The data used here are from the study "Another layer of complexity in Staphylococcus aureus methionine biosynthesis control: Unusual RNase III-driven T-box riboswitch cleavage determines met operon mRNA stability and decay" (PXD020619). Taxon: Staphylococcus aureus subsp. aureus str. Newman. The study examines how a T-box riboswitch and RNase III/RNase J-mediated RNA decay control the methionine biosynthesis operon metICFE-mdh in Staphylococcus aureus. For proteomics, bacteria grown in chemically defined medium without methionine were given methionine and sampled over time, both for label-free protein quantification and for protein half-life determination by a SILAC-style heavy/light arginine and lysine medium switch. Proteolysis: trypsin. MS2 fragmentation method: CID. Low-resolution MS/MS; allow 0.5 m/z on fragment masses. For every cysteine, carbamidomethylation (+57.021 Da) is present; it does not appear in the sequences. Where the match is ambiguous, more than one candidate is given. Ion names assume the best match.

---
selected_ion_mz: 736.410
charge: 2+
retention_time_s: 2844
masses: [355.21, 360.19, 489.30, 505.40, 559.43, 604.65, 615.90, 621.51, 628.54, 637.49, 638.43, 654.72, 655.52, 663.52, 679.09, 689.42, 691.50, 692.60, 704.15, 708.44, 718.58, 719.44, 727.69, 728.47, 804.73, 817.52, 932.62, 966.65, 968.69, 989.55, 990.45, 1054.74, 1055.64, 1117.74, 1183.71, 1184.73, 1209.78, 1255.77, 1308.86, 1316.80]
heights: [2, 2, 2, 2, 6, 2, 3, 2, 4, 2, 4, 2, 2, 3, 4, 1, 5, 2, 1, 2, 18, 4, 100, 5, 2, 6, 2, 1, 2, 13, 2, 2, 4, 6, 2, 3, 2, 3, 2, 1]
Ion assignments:
489.30 → y4+
559.43 → y10++
615.90 → y11++
638.43 → b6-NH3+
727.69 → precursor-H2O++
817.52 → y7+
932.62 → y8+
989.55 → y9+
990.45 → y9+ isotope
1117.74 → y10+
Candidates, best first:
* QLIKGDQSLENVK (confidence 99%)
Theoretical neutral mass: 1470.8042 Da; Bond coverage: 6 of 12; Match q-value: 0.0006; Taxon: Staphylococcus aureus; Neutral mass: 1470.805 Da